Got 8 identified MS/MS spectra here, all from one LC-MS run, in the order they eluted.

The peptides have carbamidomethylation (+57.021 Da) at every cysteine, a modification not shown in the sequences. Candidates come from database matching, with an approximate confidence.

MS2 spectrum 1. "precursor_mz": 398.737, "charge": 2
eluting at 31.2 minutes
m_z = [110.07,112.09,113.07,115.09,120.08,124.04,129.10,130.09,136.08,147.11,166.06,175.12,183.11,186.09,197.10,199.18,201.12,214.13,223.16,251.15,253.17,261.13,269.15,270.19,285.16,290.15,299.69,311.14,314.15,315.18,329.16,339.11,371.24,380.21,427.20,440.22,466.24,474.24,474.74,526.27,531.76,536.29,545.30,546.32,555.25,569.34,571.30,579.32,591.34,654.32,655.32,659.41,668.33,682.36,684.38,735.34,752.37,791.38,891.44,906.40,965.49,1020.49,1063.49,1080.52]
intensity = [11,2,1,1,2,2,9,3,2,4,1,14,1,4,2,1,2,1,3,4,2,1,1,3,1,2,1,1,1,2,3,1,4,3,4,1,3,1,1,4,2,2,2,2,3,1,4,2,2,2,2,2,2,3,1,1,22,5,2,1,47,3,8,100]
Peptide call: HLSQIAK
P(correct): 90%
Share of listed intensity explained: 13%
Bond coverage: 5 of 6
Annotation: 110.07 H immonium | 129.10 y1-H2O | 147.11 y1 | 251.15 b2 | 223.16 a2 | 466.24 b4 | 130.09 y1-NH3 | 546.32 y5 | 659.41 y6 | 579.32 b5 | 201.12 y2-NH3

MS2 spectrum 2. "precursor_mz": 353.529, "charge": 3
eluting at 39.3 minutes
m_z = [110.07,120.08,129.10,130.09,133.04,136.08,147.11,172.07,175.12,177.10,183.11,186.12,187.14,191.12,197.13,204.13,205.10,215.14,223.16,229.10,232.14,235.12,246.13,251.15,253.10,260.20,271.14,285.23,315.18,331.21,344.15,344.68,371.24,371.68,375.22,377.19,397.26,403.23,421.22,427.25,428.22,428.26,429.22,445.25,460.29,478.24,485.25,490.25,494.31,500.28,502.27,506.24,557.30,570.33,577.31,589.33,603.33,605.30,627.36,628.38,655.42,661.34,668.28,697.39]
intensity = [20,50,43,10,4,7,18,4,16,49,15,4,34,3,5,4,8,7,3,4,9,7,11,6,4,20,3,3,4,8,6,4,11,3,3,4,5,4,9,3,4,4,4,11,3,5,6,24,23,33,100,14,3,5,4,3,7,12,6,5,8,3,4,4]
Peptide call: RGYEVHIGK
P(correct): 90%
Share of listed intensity explained: 21%
Bond coverage: 6 of 8
Annotation: 129.10 y1-H2O | 110.07 H immonium | 147.11 y1 | 506.24 b4 | 605.30 b5 | 130.09 y1-NH3 | 136.08 Y immonium | 478.24 a4 | 577.31 a5 | 186.12 y2-H2O | 428.22 b7^2 | 377.19 b3 | 204.13 y2 | 371.68 b6^2

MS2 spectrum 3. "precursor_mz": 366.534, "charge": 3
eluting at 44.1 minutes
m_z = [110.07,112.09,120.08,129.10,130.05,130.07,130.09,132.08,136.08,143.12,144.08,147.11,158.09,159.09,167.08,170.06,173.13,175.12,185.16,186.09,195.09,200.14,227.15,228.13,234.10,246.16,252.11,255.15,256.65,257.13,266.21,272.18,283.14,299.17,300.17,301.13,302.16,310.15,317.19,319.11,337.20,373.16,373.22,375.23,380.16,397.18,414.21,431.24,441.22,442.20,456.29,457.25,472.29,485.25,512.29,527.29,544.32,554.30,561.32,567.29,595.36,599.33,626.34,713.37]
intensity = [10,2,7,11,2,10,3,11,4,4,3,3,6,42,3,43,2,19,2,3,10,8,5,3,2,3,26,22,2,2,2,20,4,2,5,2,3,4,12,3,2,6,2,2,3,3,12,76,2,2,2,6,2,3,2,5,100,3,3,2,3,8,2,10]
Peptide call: QMLVNHLSR
P(correct): 90%
Share of listed intensity explained: 8%
Bond coverage: 4 of 8
Annotation: 175.12 y1 | 110.07 H immonium | 158.09 y1-NH3 | 375.23 y3 | 626.34 y5 | 256.65 y4^2 | 512.29 y4 | 112.09 R-NH3 immonium

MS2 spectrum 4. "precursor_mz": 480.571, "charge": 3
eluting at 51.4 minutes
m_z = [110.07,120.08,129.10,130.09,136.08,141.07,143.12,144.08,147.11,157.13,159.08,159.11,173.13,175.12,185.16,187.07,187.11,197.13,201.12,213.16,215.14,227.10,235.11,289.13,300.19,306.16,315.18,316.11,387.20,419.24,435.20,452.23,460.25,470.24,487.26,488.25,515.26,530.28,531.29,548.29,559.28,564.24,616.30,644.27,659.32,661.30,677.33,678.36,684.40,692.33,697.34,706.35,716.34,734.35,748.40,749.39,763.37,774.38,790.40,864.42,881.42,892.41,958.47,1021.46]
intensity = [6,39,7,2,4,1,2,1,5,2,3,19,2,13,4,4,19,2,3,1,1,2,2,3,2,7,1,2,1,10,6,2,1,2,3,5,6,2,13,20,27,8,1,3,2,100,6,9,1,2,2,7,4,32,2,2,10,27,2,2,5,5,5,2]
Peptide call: TRETAFGEEIMR
P(correct): 99%
Share of listed intensity explained: 48%
Bond coverage: 9 of 11
Annotation: 120.08 F immonium | 734.35 y6 | 559.28 b5 | 548.29 y4 | 175.12 y1 | 531.29 a5 | 419.24 y3 | 763.37 b7 | 678.36 a6 | 706.35 b6 | 306.16 y2 | 677.33 y5 | 892.41 b8 | 881.42 y7 | 488.25 b4 | 187.07 internal GE | 716.34 y6-H2O | 289.13 y2-NH3 | 159.08 internal GE-CO | 864.42 a8 | 530.28 y4-H2O | 1021.46 b9 | 659.32 y5-H2O | 316.11 internal GEE | 470.24 b4-H2O | 460.25 a4 | 387.20 b3

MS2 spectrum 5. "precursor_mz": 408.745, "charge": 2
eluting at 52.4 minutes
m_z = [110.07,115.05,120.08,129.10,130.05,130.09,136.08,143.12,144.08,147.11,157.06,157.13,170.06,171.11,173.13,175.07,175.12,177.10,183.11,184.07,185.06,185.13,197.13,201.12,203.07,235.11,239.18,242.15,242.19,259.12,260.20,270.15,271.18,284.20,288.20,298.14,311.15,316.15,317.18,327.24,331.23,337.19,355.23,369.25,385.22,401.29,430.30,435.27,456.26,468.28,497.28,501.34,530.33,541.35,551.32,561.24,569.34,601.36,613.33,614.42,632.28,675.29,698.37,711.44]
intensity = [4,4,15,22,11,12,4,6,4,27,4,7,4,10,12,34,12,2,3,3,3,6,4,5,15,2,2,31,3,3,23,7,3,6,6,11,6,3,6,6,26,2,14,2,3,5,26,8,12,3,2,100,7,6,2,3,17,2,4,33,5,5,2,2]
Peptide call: DSIAVALK
P(correct): 99%
Share of listed intensity explained: 68%
Bond coverage: 6 of 7
Annotation: 501.34 y5 | 175.07 a2 | 614.42 y6 | 242.15 internal AVA | 147.11 y1 | 430.30 y4 | 331.23 y3 | 260.20 y2 | 129.10 y1-H2O | 203.07 b2 | 355.23 internal IAVA | 173.13 internal SI-CO | 130.09 y1-NH3 | 298.14 b3-H2O | 171.11 internal AV | 157.13 internal IA-CO | 143.12 internal AV-CO | 185.13 internal IA | 284.20 internal IAV | 201.12 internal SI | 185.06 b2-H2O | 242.19 y2-H2O | 183.11 internal SI-H2O | 316.15 b3

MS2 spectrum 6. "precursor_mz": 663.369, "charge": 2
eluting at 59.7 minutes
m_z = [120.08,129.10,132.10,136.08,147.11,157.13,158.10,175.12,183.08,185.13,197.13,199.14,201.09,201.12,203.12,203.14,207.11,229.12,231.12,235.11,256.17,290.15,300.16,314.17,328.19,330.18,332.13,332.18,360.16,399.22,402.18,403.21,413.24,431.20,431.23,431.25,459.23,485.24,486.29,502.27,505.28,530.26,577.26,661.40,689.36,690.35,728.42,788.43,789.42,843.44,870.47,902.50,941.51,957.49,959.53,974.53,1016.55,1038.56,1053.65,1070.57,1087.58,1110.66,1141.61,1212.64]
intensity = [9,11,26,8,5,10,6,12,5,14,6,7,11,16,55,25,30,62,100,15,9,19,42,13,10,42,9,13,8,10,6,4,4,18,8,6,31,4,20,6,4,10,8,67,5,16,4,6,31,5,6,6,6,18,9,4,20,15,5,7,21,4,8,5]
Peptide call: IAAINDLEPEIK
P(correct): 90%
Share of listed intensity explained: 12%
Bond coverage: 8 of 11
Annotation: 486.29 y4 | 957.49 y8 | 185.13 b2 | 129.10 y1-H2O | 157.13 a2 | 256.17 b3 | 1141.61 y10 | 1070.57 y9 | 843.44 y7 | 147.11 y1 | 1212.64 y11 | 728.42 y6

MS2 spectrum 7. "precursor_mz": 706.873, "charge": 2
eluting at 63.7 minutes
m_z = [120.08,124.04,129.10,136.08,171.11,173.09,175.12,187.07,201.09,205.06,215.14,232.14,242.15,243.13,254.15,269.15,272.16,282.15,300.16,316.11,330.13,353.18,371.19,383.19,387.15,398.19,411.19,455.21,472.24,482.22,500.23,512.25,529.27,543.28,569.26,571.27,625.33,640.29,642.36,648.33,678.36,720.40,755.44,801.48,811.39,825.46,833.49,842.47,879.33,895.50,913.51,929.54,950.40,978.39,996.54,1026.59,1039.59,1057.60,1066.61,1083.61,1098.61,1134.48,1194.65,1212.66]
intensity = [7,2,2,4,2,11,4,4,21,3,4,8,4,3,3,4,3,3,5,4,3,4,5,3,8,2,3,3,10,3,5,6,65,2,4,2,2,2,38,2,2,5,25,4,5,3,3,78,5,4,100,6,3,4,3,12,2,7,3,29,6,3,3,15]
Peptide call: AEEGLASLLPAEGR
P(correct): 99%
Share of listed intensity explained: 81%
Bond coverage: 10 of 13
Annotation: 913.51 y9 | 842.47 y8 | 529.27 y5 | 642.36 y6 | 1083.61 y11 | 755.44 y7 | 201.09 b2 | 1212.66 y12 | 1026.59 y10 | 173.09 a2 | 472.24 a5 | 232.14 y2 | 387.15 b4 | 512.25 y5-NH3 | 500.23 b5 | 371.19 internal EGLA | 300.16 internal EGL | 895.50 y9-H2O | 316.11 internal EEG | 175.12 y1 | 242.15 internal GLA | 187.07 internal EG | 330.13 b3 | 1194.65 y12-H2O | 254.15 internal LAS-H2O | 272.16 internal LAS | 482.22 b5-H2O | 282.15 internal EGL-H2O | 171.11 internal GL | 640.29 b7-H2O | 571.27 b6 | 625.33 y6-NH3 | 543.28 a6

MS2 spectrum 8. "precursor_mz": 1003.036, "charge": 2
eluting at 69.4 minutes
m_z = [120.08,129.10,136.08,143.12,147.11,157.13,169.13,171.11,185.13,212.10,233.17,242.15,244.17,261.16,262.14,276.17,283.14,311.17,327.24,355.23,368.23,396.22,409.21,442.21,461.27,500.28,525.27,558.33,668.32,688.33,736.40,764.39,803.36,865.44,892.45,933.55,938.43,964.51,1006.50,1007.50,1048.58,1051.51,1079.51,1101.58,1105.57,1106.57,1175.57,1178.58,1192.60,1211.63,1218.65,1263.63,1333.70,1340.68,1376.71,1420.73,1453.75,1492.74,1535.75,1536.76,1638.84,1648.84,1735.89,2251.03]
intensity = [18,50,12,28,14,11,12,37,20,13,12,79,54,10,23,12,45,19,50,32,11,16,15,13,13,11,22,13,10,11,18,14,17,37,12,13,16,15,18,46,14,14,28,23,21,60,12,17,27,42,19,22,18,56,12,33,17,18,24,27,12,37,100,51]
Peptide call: VAVPGGAIEYDYLVASGVPK
P(correct): 99%
Share of listed intensity explained: 41%
Bond coverage: 11 of 19
Annotation: 1735.89 y17 | 242.15 internal GAI | 1340.68 y12 | 244.17 y2 | 129.10 y1-H2O | 283.14 internal PGGA | 1211.63 y11 | 171.11 b2 | 143.12 a2 | 525.27 internal PGGAIE | 311.17 internal VPGG | 1453.75 y13 | 396.22 internal PGGAI | 147.11 y1 | 1048.58 y10 | 933.55 y9 | 558.33 y6 | 212.10 internal PGG | 136.08 Y immonium | 1638.84 y16

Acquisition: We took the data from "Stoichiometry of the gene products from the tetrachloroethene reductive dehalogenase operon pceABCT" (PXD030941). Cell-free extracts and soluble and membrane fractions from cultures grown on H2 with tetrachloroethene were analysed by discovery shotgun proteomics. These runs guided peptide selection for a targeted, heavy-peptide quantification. Protease for the digest: trypsin. Instrument for these spectra: Orbitrap Exploris 480.